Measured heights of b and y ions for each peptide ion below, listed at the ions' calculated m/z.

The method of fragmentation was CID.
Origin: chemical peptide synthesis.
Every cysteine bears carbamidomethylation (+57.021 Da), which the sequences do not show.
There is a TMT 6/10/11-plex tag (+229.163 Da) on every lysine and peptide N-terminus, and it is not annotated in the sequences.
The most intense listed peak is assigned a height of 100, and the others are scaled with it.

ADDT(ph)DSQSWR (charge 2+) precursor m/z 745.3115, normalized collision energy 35
301.207 15 b1
332.164 2 y5^2
361.198 8 y2
389.678 3 y6^2
416.234 41 b2
448.230 10 y3
531.261 43 b3
576.289 14 y4
595.211 5 y9^2
663.321 100 y5
712.275 42 b4
778.348 36 y6
827.302 46 b5
914.334 8 b6
959.362 13 y7
1042.393 7 b7
1074.389 11 y8
1129.425 2 b8
1189.416 5 y9
1315.504 16 b9

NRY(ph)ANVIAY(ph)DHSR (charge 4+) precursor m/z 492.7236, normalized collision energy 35
175.119 3 y1
200.109 7 y3^2
250.661 1 b2^2
257.622 4 y4^2
262.151 8 y2
344.213 2 b1
347.490 2 y8^3
372.176 6 b3^2
379.137 9 y5^2
385.505 2 y9^3
399.210 15 y3
407.694 5 b4^2
414.655 29 y6^2
464.716 46 b5^2
471.197 21 y7^2
500.314 29 b2
514.237 100 y4
520.732 2 y8^2
569.581 7 b11^3
570.792 26 b7^2
598.592 8 b12^3
606.310 20 b8^2
613.272 2 y10^2
727.825 1 b9^2
757.266 12 y5
785.339 15 b10^2
828.304 27 y6
928.424 2 b5
941.388 2 y7
1027.492 2 b6

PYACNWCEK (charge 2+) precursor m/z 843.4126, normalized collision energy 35
327.223 2 b1
376.276 68 y1
490.286 77 b2
505.318 31 y2
561.323 66 b3
665.349 73 y3
721.354 43 b4
835.397 42 b5
851.428 42 y4
965.471 63 y5
1021.476 43 b6
1125.502 100 y6
1181.507 29 b7
1196.539 82 y7
1310.550 62 b8
1359.602 27 y8

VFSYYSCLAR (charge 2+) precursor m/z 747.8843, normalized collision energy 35
246.156 1 y2
329.239 43 b1
359.240 2 y3
476.307 26 b2
519.271 4 y4
563.339 19 b3
583.769 1 y9^2
606.303 15 y5
726.402 48 b4
769.366 17 y6
889.466 29 b5
932.429 18 y7
976.498 13 b6
1019.461 44 y8
1136.528 21 b7
1166.530 100 y9
1249.612 11 b8
1320.650 30 b9